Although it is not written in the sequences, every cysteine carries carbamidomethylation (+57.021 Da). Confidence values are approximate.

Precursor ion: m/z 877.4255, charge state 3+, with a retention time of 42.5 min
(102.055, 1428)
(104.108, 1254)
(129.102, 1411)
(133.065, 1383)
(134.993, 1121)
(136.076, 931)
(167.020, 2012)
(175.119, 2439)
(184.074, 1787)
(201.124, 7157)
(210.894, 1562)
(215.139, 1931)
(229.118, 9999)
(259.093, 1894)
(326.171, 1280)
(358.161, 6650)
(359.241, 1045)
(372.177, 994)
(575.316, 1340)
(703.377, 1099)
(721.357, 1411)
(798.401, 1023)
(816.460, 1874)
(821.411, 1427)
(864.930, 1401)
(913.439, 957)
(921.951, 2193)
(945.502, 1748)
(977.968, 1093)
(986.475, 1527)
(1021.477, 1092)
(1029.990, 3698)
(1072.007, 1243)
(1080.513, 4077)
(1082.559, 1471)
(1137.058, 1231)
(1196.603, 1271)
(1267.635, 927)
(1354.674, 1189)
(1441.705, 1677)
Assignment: VEELTSENSSLSSANHELQSELAR, 99%
PTMs: none
Chemical formula: C107H176N32O45
Monoisotopic mass: 2629.2467 Da
Error: +3.0 ppm
Matched intensity: 82%
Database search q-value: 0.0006
Residues whose order the peaks leave open: V1-E2, S10-L11, S20-E21, L22-A23
Identified fragments:
229.118,b2
201.124,a2
358.161,b3
1080.513,y20^2+
1029.990,y19^2+
175.119,y1
921.951,y17^2+
215.139,int(LT)
259.093,int(EE)
816.460,y7
945.502,y8
1441.705,y13
986.475,y18^2+
1082.559,y9
102.055,E immonium
821.411,y15^2+
721.357,y13^2+
864.930,y16^2+
575.316,y5
1196.603,y10
1137.058,y21^2+
1354.674,y12
703.377,y6
977.968,y18-NH3^2+
1021.477,y19-NH3^2+
359.241,y3
372.177,int(EEL)
913.439,y17-NH3^2+
1267.635,y11

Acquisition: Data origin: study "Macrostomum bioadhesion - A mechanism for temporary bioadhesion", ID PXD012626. Sample source (organism): Macrostomum lignano. Conditions of this sample: strain: DV1. The sample was digested using trypsin. The spectra come from Q Exactive, and fragmentation was by HCD.